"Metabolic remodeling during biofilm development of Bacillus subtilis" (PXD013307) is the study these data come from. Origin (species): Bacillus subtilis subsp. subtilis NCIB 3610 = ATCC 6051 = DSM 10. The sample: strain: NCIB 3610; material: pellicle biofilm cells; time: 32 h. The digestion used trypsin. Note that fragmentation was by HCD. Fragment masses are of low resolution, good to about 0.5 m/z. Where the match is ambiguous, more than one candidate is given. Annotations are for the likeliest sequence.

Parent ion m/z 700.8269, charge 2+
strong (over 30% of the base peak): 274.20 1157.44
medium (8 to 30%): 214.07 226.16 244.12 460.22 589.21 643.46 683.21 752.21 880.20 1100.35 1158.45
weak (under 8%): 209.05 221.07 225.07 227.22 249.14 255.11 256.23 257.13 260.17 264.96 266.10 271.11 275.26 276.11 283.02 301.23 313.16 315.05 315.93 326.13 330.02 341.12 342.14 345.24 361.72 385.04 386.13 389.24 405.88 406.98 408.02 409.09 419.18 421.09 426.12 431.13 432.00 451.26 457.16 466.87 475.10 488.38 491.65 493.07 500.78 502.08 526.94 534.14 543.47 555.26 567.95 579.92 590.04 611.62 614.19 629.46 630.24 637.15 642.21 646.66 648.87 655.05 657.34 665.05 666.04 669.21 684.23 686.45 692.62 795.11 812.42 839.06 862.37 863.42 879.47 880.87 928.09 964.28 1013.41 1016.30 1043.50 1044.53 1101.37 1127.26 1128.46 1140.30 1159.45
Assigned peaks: 274.20 y(2), 389.24 y(3), 460.22 y(4), 589.21 y(5), 752.21 y(6), 880.20 y(7), 1100.35 y(9), 1157.44 y(10), 643.46 y(11)++, 244.12 b(2), 812.42 b(7), 1127.26 b(10), 257.13 y(2)-NH3, 862.37 y(7)-H2O, 226.16 b(2)-H2O, 283.02 b(3)-H2O, 341.12 b(4)-NH3, 590.04 y(5) M+1, 1101.37 y(9) M+1, 1158.45 y(10) M+1
Candidates:
1. DKGGYQYEADVR	99%
PTMs: none | Elemental formula: C60H89N17O22 | Theoretical neutral mass: 1399.6368 Da | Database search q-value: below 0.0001 | From protein: Putative ATP-binding protein YdiF (ydiF, O05519) | Residues: 132-143 | Taxon: Bacillus subtilis